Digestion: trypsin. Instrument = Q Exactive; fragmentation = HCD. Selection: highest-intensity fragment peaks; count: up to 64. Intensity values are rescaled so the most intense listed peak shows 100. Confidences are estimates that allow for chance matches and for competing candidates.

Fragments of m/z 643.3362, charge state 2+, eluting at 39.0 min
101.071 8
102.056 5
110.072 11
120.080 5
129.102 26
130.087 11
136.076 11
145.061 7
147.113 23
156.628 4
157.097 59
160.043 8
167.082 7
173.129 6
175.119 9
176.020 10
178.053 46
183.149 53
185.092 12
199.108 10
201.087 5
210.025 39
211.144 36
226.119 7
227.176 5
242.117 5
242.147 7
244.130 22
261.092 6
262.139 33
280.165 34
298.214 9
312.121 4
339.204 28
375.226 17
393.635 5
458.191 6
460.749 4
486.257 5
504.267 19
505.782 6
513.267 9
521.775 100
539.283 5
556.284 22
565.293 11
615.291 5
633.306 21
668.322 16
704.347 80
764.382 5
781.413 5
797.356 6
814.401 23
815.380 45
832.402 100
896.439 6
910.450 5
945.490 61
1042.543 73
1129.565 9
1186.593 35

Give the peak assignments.
- 147.113: y1 +K
- 262.139: y2 +D
- 375.226: y3 +I
- 504.267: y4 +E
- 633.306: y5 +E
- 704.347: y6 +A
- 832.402: y7 +Q
- 945.490: y8 +L
- 1042.543: y9 +P
- 521.775: y9^2
- 1129.565: y10 +S
- 565.293: y10^2
- 1186.593: y11 +G
- 157.097: b2 +VG
- 244.130: b3 +S
- 130.087: y1-NH3
- 486.257: y4-H2O
- 814.401: y7-H2O
- 815.380: y7-NH3
- 513.267: y9-NH3^2
- 556.284: y10-H2O^2
- 226.119: b3-H2O
- 129.102: a2
- 145.061: int. GS
- 167.082: int. SP-H2O
- 183.149: int. PL-CO
- 185.092: int. SP
- 201.087: int. AE
- 211.144: int. PL
- 339.204: int. PLQ
- 458.191: int. QAEE
- 539.283: int. PLQAE
- 668.322: int. PLQAEE
- 101.071: imm. Q
- 102.056: imm. E

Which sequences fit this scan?
VGSPLQAEEIDK - 0.99

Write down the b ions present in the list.
b2 and b3.

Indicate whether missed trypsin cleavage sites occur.
None.